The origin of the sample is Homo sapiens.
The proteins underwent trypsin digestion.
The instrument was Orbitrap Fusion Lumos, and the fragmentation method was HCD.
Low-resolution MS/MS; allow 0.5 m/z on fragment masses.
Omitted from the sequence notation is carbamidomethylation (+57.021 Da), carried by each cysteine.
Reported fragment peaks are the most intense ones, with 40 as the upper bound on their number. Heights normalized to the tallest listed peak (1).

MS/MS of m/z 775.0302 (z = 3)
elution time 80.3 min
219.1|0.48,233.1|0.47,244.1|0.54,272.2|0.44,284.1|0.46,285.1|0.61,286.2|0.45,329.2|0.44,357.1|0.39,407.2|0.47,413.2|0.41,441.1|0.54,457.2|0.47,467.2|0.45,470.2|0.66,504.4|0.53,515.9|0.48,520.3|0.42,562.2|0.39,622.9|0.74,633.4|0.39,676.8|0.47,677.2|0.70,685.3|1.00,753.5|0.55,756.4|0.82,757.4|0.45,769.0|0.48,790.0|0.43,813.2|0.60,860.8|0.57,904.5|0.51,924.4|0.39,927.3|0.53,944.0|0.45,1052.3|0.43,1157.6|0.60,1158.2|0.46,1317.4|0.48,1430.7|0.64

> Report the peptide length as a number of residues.
It has 19 residues.

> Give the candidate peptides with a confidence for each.
YNELLFIIDTCQGASMYER [high, 99%]

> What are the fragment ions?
{"b3+": 407.2, "y3+": 467.2, "b4+": 520.3, "b5+": 633.4, "y5+": 685.3, "y6+": 756.4, "y6+ M+1": 757.4, "p-H2O+++": 769.0, "y7+": 813.2, "y11+": 1317.4, "y12+": 1430.7}

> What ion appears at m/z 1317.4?
The peak at m/z 1317.4 is y11+: the last 11 residues (DTCQGASMYER), charge 1+.

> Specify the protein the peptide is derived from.
GPI-anchor transamidase (PIGK, Q92643), residues 196 to 214.

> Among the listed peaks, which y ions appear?
y3, y5, y6, y7, y11 and y12.

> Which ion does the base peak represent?
Peak m/z 685.3 -> y5+: the last 5 residues (SMYER), charge 1+.